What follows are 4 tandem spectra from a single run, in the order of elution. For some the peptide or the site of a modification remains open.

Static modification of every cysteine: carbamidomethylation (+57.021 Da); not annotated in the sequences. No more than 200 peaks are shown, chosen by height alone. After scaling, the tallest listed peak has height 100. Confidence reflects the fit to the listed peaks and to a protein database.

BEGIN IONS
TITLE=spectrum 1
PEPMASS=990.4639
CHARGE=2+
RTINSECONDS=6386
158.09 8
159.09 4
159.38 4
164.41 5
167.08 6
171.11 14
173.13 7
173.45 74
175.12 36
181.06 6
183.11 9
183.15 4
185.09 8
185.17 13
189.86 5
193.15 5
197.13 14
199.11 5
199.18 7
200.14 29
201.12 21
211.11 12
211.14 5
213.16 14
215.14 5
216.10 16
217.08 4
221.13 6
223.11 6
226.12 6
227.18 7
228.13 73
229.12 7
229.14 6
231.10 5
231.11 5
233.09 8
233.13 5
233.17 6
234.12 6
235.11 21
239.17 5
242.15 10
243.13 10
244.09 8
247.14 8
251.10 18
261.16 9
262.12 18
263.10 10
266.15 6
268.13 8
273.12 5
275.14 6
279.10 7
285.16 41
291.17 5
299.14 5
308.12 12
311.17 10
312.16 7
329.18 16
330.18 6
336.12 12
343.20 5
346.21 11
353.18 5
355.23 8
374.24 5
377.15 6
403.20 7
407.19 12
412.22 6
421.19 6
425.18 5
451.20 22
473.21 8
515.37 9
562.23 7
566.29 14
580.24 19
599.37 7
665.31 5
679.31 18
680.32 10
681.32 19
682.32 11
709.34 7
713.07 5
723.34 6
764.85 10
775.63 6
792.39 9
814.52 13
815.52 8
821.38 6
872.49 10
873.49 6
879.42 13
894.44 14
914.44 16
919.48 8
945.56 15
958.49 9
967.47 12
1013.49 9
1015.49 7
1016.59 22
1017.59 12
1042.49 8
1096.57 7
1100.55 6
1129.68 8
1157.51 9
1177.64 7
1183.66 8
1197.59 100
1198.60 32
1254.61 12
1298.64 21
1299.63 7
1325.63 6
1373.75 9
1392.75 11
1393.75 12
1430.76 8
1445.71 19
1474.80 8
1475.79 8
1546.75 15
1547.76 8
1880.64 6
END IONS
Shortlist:
* NLGIFNYDYSIVECGSK isolated at M+1 | very likely, 90%
* NLGIFN(deam)YDYSIVECGSK | long shot, 10%
The 1 Da shift has two readings: isotope or deamidation.
Calculated monoisotopic mass: 1977.9142 Da
Backbone bonds with an ion: 10 of 16
Fragment annotation (top candidate): 228.13: b2; 285.16: b3; 200.14: a2; 451.20: y4; 580.24: y5; 679.31: y6; 879.42: y8; 211.11: b2-NH3; 680.32: y6 isotope; 1157.51: y10; 792.39: y7; 1042.49: y9; 268.13: b3-NH3; 562.23: y5-H2O; 229.14: b2 isotope; 291.17: y3; 425.18: int(FNY)

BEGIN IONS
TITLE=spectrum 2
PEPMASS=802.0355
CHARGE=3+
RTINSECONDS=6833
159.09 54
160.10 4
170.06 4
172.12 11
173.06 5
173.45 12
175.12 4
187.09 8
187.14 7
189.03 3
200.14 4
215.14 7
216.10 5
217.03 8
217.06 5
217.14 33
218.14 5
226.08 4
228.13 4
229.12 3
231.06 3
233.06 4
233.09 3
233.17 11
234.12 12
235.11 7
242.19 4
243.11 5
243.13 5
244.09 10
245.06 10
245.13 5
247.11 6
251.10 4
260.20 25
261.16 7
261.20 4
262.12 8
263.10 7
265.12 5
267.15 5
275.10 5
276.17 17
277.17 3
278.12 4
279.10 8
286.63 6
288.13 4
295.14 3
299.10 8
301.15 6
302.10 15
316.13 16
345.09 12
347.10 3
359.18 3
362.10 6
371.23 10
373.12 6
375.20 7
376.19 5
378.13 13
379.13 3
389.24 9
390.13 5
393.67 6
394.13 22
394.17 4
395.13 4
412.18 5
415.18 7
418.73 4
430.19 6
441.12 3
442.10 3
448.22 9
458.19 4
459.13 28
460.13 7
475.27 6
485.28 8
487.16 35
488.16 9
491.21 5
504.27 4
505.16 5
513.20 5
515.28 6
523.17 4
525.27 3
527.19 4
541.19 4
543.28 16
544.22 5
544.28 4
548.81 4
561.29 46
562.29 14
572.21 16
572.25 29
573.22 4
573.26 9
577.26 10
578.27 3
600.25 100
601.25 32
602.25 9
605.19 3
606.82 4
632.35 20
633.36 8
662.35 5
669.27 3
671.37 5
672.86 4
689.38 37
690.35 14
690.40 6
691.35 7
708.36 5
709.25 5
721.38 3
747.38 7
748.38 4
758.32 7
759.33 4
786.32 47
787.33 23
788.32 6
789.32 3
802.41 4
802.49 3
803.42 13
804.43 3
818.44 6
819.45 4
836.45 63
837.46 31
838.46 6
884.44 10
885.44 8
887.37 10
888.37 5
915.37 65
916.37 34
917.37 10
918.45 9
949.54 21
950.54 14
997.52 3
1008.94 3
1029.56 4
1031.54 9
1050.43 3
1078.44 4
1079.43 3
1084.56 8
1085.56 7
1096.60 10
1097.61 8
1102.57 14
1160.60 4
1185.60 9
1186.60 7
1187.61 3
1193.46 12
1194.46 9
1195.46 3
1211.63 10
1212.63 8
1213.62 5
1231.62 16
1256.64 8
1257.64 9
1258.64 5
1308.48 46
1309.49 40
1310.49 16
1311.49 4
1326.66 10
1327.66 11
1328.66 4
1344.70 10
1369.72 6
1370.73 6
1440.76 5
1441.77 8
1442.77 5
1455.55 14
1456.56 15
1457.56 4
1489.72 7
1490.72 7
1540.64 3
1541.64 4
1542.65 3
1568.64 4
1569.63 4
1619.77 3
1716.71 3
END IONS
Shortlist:
* M(ox)D(-h2o)QNIWEYDDFIFKGDELK | very likely, 90%
Calculated monoisotopic mass: 2403.0729 Da
Error: +4.9 ppm
Backbone bonds with an ion: 16 of 18
Fragment annotation: 600.25: b5; 915.37: b7; 836.45: y7; 159.09: imm W; 786.32: b6; 561.29: y5; 1308.48: b10; 1309.49: b10 isotope; 689.38: y6; 487.16: b4; 916.37: b7 isotope; 601.25: b5 isotope; 837.46: y7 isotope; 572.25: a5; 260.20: y2; 787.33: b6 isotope; 394.13: int(YDD); 949.54: y8; 276.17: int(FK); 316.13: int(WE); 543.28: y5-H2O; 1310.49: b10 2nd isotope; 302.10: int(GDE); 1456.56: b11 isotope; 950.54: y8 isotope; 562.29: y5 isotope; 1455.55: b11; 378.13: int(DDF); 1193.46: b9; 233.17: int(FI-CO); 1327.66: y11 isotope; 1326.66: y11; 371.23: y3-H2O; 917.37: b7 2nd isotope; 1096.60: y9; 245.06: b2; 1211.63: y10; 887.37: a7; 488.16: b4 isotope; 389.24: y3; 602.25: b5 2nd isotope; 1194.46: b9 isotope; 448.22: int(FKGD); 573.26: a5 isotope; 1212.63: y10 isotope; 1097.61: y9 isotope; 279.10: int(YD); 215.14: int(EL-CO); 263.10: int(DF); 235.11: int(DF-CO); 415.18: int(GDEL); 1489.72: y12; 1490.72: y12 isotope; 261.16: int(FI); 301.15: int(KGD); 373.12: b3; 788.32: b6 2nd isotope; 475.27: y8²⁺; 430.19: int(KGDE); 818.44: y7-H2O; 838.46: y7 2nd isotope; 671.37: y6-H2O; 243.13: int(EL); 888.37: a7 isotope; 173.06: int(GD); 376.19: int(DFI); 243.11: int(QN); 217.06: a2; 491.21: int(DDFI); 288.13: int(WE-CO); 1078.44: b8; 541.19: int(YDDF); 1457.56: b11 2nd isotope; 1311.49: b10 3rd isotope; 160.10: imm W isotope; 200.14: int(NI-CO); 1568.64: b12; 261.20: y2 isotope; 226.08: int(D(-h2o)Q); 1541.64: a12 isotope; 395.13: int(YDD) isotope; 523.17: int(EYDD); 1569.63: b12 isotope; 544.28: y5-H2O isotope; 418.73: y7²⁺; 251.10: int(YD-CO); 548.81: y9²⁺; 819.45: y7-H2O isotope; 1328.66: y11 2nd isotope; 228.13: int(NI); 242.19: y2-H2O; 504.27: y4; 379.13: int(DDF) isotope; 1079.43: b8 isotope; 1542.65: a12 2nd isotope; 1050.43: a8; 231.06: int(DD); 1195.46: b9 2nd isotope; 1540.64: a12; 277.17: int(FK) isotope

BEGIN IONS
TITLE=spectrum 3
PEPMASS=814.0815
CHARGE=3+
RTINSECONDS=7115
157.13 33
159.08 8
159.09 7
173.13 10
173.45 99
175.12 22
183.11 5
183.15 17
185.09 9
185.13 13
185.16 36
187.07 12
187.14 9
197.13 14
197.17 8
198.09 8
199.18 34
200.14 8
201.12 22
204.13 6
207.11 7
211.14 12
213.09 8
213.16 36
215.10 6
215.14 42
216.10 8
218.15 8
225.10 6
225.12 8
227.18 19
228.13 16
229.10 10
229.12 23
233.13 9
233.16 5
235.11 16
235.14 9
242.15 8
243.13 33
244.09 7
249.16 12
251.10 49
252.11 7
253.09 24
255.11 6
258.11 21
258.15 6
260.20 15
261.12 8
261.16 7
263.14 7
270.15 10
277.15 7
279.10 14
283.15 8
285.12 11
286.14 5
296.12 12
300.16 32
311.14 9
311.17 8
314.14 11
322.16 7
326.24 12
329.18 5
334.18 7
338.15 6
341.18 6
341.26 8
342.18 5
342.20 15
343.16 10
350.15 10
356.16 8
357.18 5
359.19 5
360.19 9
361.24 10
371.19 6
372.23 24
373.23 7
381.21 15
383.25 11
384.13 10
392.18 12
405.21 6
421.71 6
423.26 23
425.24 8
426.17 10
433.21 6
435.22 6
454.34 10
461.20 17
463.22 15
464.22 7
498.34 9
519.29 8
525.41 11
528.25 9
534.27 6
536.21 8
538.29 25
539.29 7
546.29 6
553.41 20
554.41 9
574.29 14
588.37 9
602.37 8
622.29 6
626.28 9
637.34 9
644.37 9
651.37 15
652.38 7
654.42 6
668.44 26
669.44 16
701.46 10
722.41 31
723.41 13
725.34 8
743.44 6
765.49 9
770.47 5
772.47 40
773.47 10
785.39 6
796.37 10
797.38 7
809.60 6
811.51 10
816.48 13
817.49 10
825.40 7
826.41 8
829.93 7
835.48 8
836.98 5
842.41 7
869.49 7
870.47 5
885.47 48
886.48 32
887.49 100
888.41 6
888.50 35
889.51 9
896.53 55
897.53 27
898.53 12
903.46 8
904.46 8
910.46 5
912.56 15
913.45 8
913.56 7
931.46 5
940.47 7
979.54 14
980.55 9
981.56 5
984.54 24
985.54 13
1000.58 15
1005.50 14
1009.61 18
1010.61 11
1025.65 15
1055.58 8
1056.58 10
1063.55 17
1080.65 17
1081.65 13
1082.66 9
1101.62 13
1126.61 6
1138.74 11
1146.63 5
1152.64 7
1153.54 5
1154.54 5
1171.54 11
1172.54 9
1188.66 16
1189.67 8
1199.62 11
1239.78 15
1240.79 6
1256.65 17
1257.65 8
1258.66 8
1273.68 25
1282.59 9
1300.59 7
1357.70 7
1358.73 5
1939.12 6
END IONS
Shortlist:
* DYPSEFIQ(deam)TGISTIDGLNTLVR | toss-up, 55%
* DYPSEFIQTGISTIDGLNTLVR isolated at M+1 | long shot, 35%
The 1 Da shift has two readings: isotope or deamidation.
Fragment annotation (top candidate): 887.49: y8; 251.10: a2; 772.47: y7; 888.50: y8 isotope; 175.12: y1; 1188.66: y11; 1000.58: y9; 651.37: y12²⁺; 279.10: b2; 1101.62: y10; 773.47: y7 isotope; 889.51: y8 2nd isotope; 1189.67: y11 isotope; 602.37: y5; 252.11: a2 isotope; 869.49: y8-H2O; 870.47: y8-NH3

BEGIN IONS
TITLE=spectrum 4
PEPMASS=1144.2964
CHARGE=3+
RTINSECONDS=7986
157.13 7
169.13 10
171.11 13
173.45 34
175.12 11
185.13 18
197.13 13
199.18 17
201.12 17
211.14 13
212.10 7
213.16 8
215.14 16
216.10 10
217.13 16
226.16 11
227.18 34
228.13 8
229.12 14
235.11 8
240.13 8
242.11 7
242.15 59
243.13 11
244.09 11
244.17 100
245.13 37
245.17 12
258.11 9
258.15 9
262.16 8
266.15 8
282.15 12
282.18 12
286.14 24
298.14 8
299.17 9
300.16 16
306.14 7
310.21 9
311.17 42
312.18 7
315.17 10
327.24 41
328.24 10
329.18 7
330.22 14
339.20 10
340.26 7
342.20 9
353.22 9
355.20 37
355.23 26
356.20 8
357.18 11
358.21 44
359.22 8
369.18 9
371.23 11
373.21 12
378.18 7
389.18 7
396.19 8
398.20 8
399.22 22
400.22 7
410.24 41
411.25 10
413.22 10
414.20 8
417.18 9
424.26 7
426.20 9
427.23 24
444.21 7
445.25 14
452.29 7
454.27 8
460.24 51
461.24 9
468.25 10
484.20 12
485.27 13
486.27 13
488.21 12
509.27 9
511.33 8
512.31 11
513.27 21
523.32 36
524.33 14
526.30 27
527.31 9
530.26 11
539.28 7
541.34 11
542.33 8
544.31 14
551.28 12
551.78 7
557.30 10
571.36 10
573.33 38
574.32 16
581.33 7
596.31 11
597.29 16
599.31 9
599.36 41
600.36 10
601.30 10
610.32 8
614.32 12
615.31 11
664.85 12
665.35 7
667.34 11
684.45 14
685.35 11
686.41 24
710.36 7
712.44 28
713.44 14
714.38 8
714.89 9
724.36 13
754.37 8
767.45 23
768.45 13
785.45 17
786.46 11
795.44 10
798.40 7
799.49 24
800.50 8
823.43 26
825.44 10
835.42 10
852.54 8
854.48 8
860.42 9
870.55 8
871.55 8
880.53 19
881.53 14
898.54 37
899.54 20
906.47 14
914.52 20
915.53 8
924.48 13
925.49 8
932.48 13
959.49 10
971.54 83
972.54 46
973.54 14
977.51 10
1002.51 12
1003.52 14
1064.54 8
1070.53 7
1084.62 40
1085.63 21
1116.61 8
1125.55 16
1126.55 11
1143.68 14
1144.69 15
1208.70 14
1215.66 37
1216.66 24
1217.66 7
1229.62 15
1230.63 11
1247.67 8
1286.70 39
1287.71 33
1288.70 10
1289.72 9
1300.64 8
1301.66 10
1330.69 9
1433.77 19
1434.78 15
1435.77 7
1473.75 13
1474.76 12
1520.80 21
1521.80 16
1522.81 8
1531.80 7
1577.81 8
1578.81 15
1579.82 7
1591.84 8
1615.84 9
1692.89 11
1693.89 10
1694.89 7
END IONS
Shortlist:
* LAGLPFISVPVNP(ox)TTGGVTASFAMLGDIIISEPK isolated at M+2 | very likely, 85%
Calculated monoisotopic mass: 3427.8313 Da
Backbone bonds with an ion: 23 of 33
Fragment annotation: 244.17: y2; 971.54: y9; 242.15: b3; 460.24: y4; 972.54: y9 isotope; 358.21: int(LPF); 311.17: int(PVN); 410.24: int(VPVN); 327.24: a4; 599.36: b6; 1084.62: y10; 1286.70: y12; 573.33: y5; 1215.66: y11; 355.20: y3-H2O; 898.54: b9; 1287.71: y12 isotope; 712.44: b7; 355.23: b4; 286.14: int(LGD); 1216.66: y11 isotope; 686.41: y6; 799.49: y7; 399.22: int(LGDI); 1520.80: y14; 1085.63: y10 isotope; 899.54: b9 isotope; 914.52: y8; 1433.77: y13; 880.53: b9-H2O; 185.13: b2; 574.32: y5 isotope; 1521.80: y14 isotope; 1434.78: y13 isotope; 1208.70: b12; 445.25: int(PFIS); 973.54: y9 2nd isotope; 713.44: b7 isotope; 544.31: int(PFISV); 881.53: b9-H2O isotope; 684.45: a7; 245.17: y2 isotope; 373.21: y3; 1692.89: y16; 226.16: y2-H2O; 1288.70: y12 2nd isotope; 600.36: b6 isotope; 1693.89: y16 isotope; 571.36: a6; 339.20: int(AGLP); 411.25: int(VPVN) isotope; 328.24: a4 isotope; 216.10: int(TGG); 315.17: int(TGGV); 461.24: y4 isotope; 258.15: int(GVT); 417.18: int(MLGD); 1289.72: y12 3rd isotope; 342.20: int(DII); 359.22: int(LPF) isotope; 240.13: int(GVT-H2O); 800.50: y7 isotope; 870.55: a9; 871.55: a9 isotope; 356.20: y3-H2O isotope; 1591.84: y15; 1522.81: y14 2nd isotope; 157.13: a2; 340.26: int(III); 452.29: b5; 1217.66: y11 2nd isotope; 329.18: int(GVTA); 400.22: int(LGDI) isotope; 306.14: int(ASF); 312.18: int(PVN) isotope; 1694.89: y16 2nd isotope

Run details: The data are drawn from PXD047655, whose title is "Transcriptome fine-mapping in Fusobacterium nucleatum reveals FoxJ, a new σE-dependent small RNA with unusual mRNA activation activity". Sample organism: Fusobacterium nucleatum subsp. nucleatum ATCC 23726. Digestion: trypsin. Instrument: Orbitrap Fusion, HCD.